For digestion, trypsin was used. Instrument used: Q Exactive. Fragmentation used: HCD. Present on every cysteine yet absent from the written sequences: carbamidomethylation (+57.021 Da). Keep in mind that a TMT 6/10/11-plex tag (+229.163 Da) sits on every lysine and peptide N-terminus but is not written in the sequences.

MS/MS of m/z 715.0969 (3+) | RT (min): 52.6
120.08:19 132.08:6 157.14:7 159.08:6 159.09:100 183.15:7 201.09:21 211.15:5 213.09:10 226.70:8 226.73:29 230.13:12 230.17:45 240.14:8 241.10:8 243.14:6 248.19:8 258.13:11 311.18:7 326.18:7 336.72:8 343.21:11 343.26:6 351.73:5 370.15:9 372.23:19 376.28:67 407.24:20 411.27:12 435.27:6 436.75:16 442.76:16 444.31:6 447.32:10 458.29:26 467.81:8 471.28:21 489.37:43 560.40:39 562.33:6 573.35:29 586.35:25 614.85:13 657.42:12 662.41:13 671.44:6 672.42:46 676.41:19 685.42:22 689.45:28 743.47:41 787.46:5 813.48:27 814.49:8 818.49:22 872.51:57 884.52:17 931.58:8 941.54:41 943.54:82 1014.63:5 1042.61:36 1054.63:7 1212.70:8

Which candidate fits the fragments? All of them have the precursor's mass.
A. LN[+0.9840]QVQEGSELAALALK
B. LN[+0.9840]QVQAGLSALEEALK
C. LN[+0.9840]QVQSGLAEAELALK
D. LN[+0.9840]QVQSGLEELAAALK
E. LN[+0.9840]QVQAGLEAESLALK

B
b and y ions matched to peaks: 8 for A, 15 for B, 8 for C, 8 for D and 11 for E.

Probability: 0.98
Peak annotations:
230.17 whole tag
336.72 y4-NH3 2+
343.26 b1
376.28 y1
458.29 b2
489.37 y2
560.40 y3
586.35 b3
657.42 a4
671.44 y4-H2O
672.42 y4-NH3
685.42 b4
689.45 y4
813.48 b5
814.49 b5 M+1
818.49 y5
884.52 b6
931.58 y6
941.54 b7
1054.63 b8
1212.70 b10